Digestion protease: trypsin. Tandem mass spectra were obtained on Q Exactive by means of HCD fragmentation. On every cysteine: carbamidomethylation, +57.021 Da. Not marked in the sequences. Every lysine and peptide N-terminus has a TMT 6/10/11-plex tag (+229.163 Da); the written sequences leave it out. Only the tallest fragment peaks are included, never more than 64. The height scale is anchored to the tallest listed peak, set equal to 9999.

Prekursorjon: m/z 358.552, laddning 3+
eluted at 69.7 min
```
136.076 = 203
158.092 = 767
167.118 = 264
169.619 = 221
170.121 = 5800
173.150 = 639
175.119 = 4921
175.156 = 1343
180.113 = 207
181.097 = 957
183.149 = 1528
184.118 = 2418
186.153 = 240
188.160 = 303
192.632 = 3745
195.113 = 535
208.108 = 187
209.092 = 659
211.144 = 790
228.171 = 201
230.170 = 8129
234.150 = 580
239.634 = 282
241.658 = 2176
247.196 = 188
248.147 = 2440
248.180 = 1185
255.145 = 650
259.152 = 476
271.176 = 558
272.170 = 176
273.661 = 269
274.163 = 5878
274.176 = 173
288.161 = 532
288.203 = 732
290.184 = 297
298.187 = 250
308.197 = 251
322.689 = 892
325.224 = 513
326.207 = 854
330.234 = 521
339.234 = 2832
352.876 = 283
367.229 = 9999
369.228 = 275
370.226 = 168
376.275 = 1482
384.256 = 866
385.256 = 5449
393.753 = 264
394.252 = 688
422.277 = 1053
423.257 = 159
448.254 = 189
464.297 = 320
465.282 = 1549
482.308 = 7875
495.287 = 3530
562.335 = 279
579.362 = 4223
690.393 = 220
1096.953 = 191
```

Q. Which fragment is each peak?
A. {"y1-NH3": 158.09, "internal PP-CO": 167.12, "y1": 175.12, "internal PI-CO": 183.15, "b1^2": 184.12, "internal PP": 195.11, "internal PI": 211.14, "intact tag": 230.17, "b2-NH3^2": 239.63, "y4^2": 241.66, "b2^2": 248.15, "y2-NH3": 271.18, "b3-NH3^2": 288.16, "y2": 288.20, "y5^2": 290.18, "internal PPI": 308.20, "a1": 339.23, "precursor-NH3^3": 352.88, "b1": 367.23, "y3": 385.26, "y4-H2O": 464.30, "y4-NH3": 465.28, "y4": 482.31, "b2": 495.29, "y5-NH3": 562.34, "y5": 579.36, "y6-NH3": 690.39}

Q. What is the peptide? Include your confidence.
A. HQPPPIR
Posterior probability: 99%
Could also be: n/a